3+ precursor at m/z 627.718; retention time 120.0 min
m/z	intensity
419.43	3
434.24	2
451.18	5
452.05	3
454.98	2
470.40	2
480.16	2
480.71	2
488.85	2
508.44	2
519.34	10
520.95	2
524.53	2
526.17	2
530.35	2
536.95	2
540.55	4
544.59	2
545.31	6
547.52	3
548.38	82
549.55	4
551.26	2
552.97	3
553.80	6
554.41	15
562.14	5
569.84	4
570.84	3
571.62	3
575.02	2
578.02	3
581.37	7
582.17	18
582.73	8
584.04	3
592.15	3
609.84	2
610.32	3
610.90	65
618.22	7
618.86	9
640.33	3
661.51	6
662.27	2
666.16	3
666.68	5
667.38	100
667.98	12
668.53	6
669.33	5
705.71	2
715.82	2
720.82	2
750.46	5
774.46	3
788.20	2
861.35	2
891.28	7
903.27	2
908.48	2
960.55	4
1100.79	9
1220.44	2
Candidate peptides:
  [+304.2071]-DIELQGFLIPK[+304.2071] [0.90]
PTMs: a TMTpro tag on the N-terminus and a TMTpro tag on K11; Molecular formula: C76[13C]14H147N15[15N]4O23; Measured neutral mass: 1880.132 Da; Order not shown by the fragments: D1-G6, P10-K11
Fragment ions: 667.38 b9(2+); 548.38 y2; 661.51 y3; 549.55 y2 iso1; 960.55 b6; 774.46 y4

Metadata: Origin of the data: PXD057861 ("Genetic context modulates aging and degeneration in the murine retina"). Source organism: Mus musculus. The sample: material: retina; mixed conditions: nine mouse strains at 4, 12 and 18 months, both sexes, plus pooled carrier channel. Digestion protease: trypsin. Instrument = Orbitrap Eclipse; fragmentation = CID. Fragment masses are of low resolution, good to about 0.5 m/z.